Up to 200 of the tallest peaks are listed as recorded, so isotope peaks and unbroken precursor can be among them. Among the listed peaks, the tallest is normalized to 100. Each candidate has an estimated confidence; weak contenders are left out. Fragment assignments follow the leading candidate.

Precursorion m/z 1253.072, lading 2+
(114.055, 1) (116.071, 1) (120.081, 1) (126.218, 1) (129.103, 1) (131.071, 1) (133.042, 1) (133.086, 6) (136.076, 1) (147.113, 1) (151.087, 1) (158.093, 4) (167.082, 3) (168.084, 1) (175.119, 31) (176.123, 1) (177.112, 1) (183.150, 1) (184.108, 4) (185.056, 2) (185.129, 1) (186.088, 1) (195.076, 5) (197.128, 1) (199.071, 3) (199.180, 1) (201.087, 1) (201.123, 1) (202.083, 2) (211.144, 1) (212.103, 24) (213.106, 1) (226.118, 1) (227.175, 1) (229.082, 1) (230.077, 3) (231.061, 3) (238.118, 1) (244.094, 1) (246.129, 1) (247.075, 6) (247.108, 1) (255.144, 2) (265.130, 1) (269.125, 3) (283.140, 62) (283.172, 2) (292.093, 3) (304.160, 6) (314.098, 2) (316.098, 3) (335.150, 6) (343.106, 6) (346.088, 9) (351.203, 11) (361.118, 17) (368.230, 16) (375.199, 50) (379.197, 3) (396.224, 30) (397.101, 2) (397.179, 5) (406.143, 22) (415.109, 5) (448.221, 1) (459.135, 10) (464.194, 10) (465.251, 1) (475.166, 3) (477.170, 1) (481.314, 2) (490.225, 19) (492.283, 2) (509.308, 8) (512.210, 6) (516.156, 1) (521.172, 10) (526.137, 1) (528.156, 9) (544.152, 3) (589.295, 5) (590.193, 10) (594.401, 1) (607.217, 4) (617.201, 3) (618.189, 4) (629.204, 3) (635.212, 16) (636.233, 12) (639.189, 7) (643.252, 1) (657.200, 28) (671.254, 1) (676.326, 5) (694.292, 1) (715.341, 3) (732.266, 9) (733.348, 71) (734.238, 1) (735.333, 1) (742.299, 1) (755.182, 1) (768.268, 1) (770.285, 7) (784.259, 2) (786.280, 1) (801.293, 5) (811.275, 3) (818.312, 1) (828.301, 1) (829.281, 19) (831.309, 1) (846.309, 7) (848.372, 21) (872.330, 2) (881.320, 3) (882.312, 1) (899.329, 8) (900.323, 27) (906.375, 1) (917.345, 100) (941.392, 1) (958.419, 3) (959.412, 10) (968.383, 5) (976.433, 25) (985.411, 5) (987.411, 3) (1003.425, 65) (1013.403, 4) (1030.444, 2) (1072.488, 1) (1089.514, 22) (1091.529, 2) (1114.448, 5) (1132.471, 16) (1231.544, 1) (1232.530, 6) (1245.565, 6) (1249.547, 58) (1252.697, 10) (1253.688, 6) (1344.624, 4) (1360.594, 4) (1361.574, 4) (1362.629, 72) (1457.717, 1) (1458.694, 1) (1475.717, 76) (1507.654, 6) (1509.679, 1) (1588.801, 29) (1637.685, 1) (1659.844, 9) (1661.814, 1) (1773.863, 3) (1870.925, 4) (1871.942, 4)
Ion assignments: b8 917.345 | y13 1475.717 | y12 1362.629 | y7 733.348 | int(PNA) 283.140 | y11 1249.547 | y3 375.199 | y1 175.119 | int(PNAI) 396.224 | y14 1588.801 | b8-NH3 900.323 | y9 976.433 | int(NP) 212.103 | b3 406.143 | y10 1089.514 | y8 848.372 | b7-NH3 829.281 | y4 490.225 | int(MDN) 361.118 | b5 635.212 | b4 521.172 | y9-NH3 959.412 | b6 732.266 | y15 1659.844 | int(PNAII) 509.308 | b8-H2O 899.329 | b7 846.309 | y2 304.160 | y11-NH3 1232.530 | int(MD) 247.075 | y5 589.295 | y6 676.326 | y17 13C 1871.942 | int(NP-CO) 184.108 | b5-NH3 618.189 | y17 1870.925 | y12-H2O 1344.624 | b9-NH3 1013.403 | y1-NH3 158.093 | a5 607.217 | b5-H2O 617.201 | int(DN) 230.077 | y9-H2O 958.419 | y7-H2O 715.341 | int(DN-CO) 202.083 | int(NP) 13C 213.106 | y10-NH3 1072.488 | y1 13C 176.123 | int(NA) 186.088 | b7-H2O 828.301 | a7 818.312 | y11-H2O 1231.544 | y13-H2O 1457.717 | int(II) 227.175 | int(QD) 244.094 | y13-NH3 1458.694 | a2 247.108 | int(AE) 201.087 | int(AI) 185.129 | immonium C(cam) 133.042 | int(II-CO) 199.180 | immonium Y 136.076
Likeliest peptide: [Gln->pyro-Glu]-QYMDNPNAIILC[Carbamidomethyl]IQDGSVDAER
Match confidence: 0.99
Molecular formula: C105H165N29O38S2
Theoretical neutral mass: 2504.1312 Da
Explained intensity: 70%
Bonds covered: 19 of 21
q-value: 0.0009
Neutral mass: 2504.129 Da
Order taken from the database: Q1-M3

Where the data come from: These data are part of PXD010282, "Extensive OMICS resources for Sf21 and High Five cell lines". The study's record names Spodoptera frugiperda and Trichoplusia ni. Conditions of this sample: strain: Sf21; material: cells; extract: tryptic peptides, high pH reversed-phase prefractionated; method: MaxQuant Andromeda peak list, HCD FTMS. The protein sample was treated with trypsin for digestion. Charge deconvolution was applied to those fragments whose charge was readable.